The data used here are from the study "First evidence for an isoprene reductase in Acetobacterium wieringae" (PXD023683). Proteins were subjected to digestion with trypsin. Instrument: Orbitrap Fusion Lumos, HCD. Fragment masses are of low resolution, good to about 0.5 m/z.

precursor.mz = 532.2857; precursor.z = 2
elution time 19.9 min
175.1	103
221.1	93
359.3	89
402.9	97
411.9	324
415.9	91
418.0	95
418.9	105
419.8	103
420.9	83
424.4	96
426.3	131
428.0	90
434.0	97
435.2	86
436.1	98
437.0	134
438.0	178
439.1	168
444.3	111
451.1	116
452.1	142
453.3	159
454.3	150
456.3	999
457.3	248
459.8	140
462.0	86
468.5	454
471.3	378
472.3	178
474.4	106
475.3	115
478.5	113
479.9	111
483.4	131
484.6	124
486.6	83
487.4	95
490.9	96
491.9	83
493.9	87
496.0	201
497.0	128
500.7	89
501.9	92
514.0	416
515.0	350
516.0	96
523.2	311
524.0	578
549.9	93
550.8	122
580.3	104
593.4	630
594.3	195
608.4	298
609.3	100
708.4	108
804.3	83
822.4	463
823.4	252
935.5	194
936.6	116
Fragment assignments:
175.1  y1
359.3  y3
411.9  y7 2+
453.3  b4-H2O
456.3  y4
457.3  y4 isotope
468.5  y8 2+
471.3  b4
523.2  prec-H2O 2+
593.4  y5
594.3  y5 isotope
608.4  b5
609.3  b5 isotope
708.4  y6
822.4  y7
823.4  y7 isotope
935.5  y8
936.6  y8 isotope
Sequence: KINDHPPSR
ID confidence: 99%
Modified residues: none
Chemical formula: C45H74N16O14
Error: -0.2 ppm
Cleavages seen: 7 of 8
Observed mass: 1062.557 Da